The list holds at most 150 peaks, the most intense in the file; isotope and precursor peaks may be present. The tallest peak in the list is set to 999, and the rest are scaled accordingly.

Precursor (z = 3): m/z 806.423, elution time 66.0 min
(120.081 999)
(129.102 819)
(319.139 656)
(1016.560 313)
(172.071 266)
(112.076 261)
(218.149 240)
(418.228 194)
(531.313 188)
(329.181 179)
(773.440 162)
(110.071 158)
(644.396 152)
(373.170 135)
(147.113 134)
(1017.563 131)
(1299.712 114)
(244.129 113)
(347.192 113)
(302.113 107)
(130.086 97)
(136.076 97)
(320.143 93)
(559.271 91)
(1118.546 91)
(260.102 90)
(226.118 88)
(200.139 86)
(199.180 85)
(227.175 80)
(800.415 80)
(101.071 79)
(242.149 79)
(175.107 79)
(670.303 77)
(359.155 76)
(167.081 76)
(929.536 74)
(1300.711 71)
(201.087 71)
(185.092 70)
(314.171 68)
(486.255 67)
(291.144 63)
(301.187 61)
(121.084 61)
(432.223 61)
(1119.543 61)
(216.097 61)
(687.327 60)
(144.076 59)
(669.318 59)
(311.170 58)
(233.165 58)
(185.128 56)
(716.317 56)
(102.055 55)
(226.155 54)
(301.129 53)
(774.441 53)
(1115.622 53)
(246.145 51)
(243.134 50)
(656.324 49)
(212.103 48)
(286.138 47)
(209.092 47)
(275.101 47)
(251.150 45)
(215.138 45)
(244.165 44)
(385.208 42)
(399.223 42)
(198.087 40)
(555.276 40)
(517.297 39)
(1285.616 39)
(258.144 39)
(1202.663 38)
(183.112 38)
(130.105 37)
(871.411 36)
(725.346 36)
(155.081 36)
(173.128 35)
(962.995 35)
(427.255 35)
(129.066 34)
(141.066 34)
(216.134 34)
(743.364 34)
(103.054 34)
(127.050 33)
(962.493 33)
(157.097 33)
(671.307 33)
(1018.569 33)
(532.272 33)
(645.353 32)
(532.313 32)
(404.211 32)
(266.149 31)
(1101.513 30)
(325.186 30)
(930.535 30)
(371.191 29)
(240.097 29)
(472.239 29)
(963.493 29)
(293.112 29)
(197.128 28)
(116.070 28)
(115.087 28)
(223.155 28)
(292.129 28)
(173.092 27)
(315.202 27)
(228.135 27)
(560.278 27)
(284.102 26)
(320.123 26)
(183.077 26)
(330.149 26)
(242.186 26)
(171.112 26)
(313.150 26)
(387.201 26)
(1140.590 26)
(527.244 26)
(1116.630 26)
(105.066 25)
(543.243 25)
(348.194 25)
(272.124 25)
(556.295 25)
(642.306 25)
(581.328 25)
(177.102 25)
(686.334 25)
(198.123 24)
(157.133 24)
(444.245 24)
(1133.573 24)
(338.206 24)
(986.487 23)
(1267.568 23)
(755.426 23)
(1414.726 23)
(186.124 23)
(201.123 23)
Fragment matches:
147.113  y1 +K
218.149  y2 +A
347.192  y3 +E
418.228  y4 +A
531.313  y5 +L
644.396  y6 +I
773.440  y7 +E
929.536  y8 +K[+27.9949]
1016.560  y9 +S
1115.622  y10 +V
1202.663  y11 +S
1299.712  y12 +P
172.071  b2 +NG
319.139  b3 +F
432.223  b4 +I
1118.546  b10
129.102  y1-H2O
130.086  y1-NH3
200.139  y2-H2O
201.123  y2-NH3
329.181  y3-H2O
755.426  y7-H2O
301.129  b3-H2O
302.113  b3-NH3
743.364  b7-NH3
986.487  b9-NH3
1101.513  b10-NH3
144.076  a2
291.144  a3
800.415  p-H2O(3+)
157.097  PS-CO internal
157.133  LA-CO internal
167.081  PS-H2O internal
173.092  AE-CO internal
183.077  AE-H2O internal
185.092  PS internal
185.128  LA internal
198.087  QS-H2O internal
199.180  IL-CO internal
201.087  AE internal
215.138  EI-CO internal
216.097  QS internal
216.134  KD-CO internal
227.175  IL internal
242.149  IQ internal
242.186  LK internal
243.134  EI internal
244.129  KD internal
258.144  K[+27.9949]E-CO internal
272.124  AEA internal
286.138  K[+27.9949]E internal
314.171  LAE internal
359.155  KDD internal
371.191  PSVS internal
373.170  SK[+27.9949]E internal
385.208  LAEA internal
399.223  K[+27.9949]EI internal
427.255  EILA internal
444.245  SLKD internal
472.239  LKDD internal
486.255  SK[+27.9949]EI internal
656.324  PSVSK[+27.9949]E internal
101.071  imm. Q
102.055  imm. E
120.081  imm. F
121.084  imm. F M+1
130.105  y1-H2O M+1
320.143  b3 M+1
348.194  y3 M+1
532.313  y5 M+1
774.441  y7 M+1
930.535  y8 M+1
1017.563  y9 M+1
1018.569  y9 M+2
1116.630  y10 M+1
1119.543  b10 M+1
1300.711  y12 M+1
Peptide: NGFIQSLKDDPSVSK[+27.9949]EILAEAK
ID confidence: 90%
Modifications: formylation on K15 | Intensity explained: 72% | Protein match: Immunoglobulin G-binding protein A (spa, P38507) | Residues: 297-318

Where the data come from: The sample was taken from Mus musculus. Sample details: strain: Fh1fl/fl cell line; material: cells; genotype: wild type (Fh1 floxed); time: 48 hours culture; extract: RIME immunoprecipitation, on-bead tryptic digest. Digestion enzyme: trypsin. Measured on Q Exactive HF (HCD).